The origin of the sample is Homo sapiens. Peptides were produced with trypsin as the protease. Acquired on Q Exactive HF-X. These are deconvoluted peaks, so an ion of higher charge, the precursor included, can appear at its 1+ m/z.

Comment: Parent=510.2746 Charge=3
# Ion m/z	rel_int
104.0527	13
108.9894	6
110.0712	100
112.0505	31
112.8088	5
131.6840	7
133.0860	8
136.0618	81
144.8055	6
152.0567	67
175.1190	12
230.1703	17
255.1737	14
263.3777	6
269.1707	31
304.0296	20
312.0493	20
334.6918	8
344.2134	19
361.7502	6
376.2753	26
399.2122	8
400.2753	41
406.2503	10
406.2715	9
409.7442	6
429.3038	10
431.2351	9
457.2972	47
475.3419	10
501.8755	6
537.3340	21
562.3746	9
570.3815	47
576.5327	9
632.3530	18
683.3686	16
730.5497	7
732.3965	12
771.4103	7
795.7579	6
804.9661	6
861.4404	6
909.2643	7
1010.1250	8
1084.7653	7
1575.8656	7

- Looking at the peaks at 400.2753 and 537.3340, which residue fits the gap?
  The match is histidine (H): gap 137.0587, residue mass 137.0589.

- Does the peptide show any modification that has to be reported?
  Yes, the peptide carries a TMT 6/10/11-plex tag on the N-terminus.

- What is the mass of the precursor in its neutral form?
  Mass (neutral) 1527.802 Da, computed as (m/z − 1.00728) × 3.

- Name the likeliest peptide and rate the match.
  {"(+229.16)-VAHMETSLGQAR": "99%"}

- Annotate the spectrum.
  {"110.0712": "imm(H)", "400.2753": "b2", "269.1707": "b3(2+)", "537.3340": "b3", "230.1703": "intact tag", "104.0527": "imm(M)", "732.3965": "y7", "175.1190": "y1", "431.2351": "y4", "399.2122": "b5(2+)", "334.6918": "b4(2+)", "861.4404": "y8"}